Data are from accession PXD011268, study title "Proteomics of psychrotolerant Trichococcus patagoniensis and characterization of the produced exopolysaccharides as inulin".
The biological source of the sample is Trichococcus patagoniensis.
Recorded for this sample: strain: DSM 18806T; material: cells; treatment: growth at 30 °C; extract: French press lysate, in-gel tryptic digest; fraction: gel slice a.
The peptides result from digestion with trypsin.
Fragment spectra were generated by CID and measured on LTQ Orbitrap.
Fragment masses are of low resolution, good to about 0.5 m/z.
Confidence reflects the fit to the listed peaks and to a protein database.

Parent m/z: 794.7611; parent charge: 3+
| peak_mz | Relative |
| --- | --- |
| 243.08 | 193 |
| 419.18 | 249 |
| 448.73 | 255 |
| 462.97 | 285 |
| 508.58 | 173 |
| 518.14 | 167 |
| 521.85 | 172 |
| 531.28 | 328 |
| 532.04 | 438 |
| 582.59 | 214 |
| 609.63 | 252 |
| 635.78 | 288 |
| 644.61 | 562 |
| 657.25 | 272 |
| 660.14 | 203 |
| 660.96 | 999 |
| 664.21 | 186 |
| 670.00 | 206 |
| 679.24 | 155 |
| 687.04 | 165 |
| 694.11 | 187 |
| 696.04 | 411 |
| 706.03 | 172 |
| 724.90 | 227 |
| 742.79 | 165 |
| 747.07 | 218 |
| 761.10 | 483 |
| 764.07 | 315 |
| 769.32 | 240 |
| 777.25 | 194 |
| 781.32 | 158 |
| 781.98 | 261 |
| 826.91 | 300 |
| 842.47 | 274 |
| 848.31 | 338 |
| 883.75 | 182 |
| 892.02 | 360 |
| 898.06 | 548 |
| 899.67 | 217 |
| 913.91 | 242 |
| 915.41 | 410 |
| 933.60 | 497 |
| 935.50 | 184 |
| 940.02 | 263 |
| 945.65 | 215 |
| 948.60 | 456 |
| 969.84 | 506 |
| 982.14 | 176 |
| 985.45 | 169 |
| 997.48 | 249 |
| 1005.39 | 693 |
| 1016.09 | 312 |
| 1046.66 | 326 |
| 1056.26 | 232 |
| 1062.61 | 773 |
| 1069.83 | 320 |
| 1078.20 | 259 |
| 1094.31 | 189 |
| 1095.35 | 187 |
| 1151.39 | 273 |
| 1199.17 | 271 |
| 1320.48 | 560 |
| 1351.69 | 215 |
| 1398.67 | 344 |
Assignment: QVILESMNFPEPVIEVAIEPK 90%
Calculated monoisotopic mass: 2381.2552 Da
Mass error: +2.6 ppm
Explained intensity: 30%
Backbone bonds with an ion: 9 of 20
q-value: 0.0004
Taxon: Trichococcus patagoniensis
Residues the ladder does not order: Q1-V2, I3-N8, P10-E11, I14-V16, A17-I18, P20-K21
Assigned peaks: 997.48 y9, 1320.48 y12, 660.96 y12(2+), 1078.20 y19(2+), 915.41 b8, 1062.61 b9, 644.61 b11(2+), 742.79 b13(2+), 913.91 b16(2+), 1005.39 b18(2+), 1069.83 b19(2+), 635.78 b11-H2O(2+), 940.02 b17-H2O(2+)